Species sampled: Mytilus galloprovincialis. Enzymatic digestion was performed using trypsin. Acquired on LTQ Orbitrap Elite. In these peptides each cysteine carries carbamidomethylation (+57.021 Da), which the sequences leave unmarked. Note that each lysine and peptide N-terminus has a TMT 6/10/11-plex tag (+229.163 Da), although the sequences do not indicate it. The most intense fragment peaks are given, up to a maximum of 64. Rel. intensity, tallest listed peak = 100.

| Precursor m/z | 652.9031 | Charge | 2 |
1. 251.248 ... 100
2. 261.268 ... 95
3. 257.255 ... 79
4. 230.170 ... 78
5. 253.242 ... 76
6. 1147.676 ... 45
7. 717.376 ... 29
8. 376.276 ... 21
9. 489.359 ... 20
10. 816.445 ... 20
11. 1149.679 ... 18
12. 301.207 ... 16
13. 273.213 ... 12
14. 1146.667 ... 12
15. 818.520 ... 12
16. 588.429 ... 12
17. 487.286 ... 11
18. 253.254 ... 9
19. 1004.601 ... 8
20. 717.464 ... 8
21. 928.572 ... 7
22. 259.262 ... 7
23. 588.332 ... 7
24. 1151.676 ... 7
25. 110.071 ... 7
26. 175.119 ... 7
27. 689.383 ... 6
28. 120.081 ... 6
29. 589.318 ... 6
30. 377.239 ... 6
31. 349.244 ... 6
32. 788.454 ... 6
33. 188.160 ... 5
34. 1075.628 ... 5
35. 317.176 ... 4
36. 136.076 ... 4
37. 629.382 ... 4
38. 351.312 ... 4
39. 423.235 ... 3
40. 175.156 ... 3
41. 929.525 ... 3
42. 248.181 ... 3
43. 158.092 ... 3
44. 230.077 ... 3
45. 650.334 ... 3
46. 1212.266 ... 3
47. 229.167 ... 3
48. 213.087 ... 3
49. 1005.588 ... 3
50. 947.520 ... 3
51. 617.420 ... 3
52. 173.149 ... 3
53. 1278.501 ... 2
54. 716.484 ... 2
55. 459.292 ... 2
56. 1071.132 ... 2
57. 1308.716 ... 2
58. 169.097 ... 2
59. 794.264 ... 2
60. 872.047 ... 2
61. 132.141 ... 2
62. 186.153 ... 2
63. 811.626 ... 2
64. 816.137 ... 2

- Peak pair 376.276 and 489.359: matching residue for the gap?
  A difference of 113.083 is observed; it matches leucine or isoleucine (L/I), residue mass 113.084.

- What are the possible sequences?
    AWTEVLK (prob. 0.99)

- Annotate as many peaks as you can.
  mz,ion
230.170,intact tag
273.213,a1
301.207,b1
376.276,y1
459.292,a2
487.286,b2
489.359,y2
588.332,b3
588.429,y3
689.383,a4
717.376,b4
717.464,y4
788.454,a5
816.445,b5
818.520,y5
929.525,b6
1004.601,y6

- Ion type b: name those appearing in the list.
  b1, b2, b3, b4, b5 and b6.

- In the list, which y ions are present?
  y1, y2, y3, y4, y5 and y6.

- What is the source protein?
  Dynein heavy chain 1, cytosolic (MGAL_10B092103, A0A8B6BSM2), residues 808 to 814.